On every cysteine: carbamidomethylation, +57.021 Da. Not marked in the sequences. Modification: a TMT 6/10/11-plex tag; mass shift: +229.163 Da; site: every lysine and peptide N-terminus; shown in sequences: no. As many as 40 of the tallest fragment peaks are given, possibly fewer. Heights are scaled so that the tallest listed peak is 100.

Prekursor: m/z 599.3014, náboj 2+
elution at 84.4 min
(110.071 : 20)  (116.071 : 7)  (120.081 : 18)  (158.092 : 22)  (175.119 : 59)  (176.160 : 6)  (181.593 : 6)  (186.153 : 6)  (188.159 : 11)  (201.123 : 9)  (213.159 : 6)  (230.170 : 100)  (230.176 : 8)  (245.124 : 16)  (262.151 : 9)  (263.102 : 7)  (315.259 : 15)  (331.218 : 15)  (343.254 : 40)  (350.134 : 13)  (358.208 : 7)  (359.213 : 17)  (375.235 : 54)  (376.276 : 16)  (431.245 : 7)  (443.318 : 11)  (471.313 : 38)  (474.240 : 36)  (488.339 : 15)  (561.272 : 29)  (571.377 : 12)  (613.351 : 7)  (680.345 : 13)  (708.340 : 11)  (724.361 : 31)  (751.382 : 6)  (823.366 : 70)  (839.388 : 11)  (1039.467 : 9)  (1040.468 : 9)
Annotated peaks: 120.081 (imm(F)); 158.092 (y1-NH3+); 175.119 (y1+); 201.123 (internal-LS); 230.170 (tag ion); 245.124 (y2-NH3+); 262.151 (y2+); 263.102 (internal-FD); 331.218 (a1+); 350.134 (internal-DSF); 358.208 (y3-NH3+); 359.213 (b1+); 375.235 (y3+); 474.240 (b2+); 561.272 (b3+); 680.345 (a4+); 708.340 (b4+); 724.361 (y6+); 823.366 (b5+); 839.388 (y7+)
Potential peptides:
* EDSFDLSR (confidence 99%)
Precursor error: +0.5 ppm
Bonds covered: 7 of 7
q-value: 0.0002
Neutral mass: 1196.588 Da
Residues whose order the peaks leave open: none

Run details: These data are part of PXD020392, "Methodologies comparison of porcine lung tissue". The specimen is from Sus scrofa domesticus. Recorded for this sample: material: lung tissue; tmt mix: control and hydrogen sulfide inhalation lung samples; fraction: fraction 4. The digestion used trypsin. Instrument = Orbitrap Fusion Lumos; fragmentation = HCD.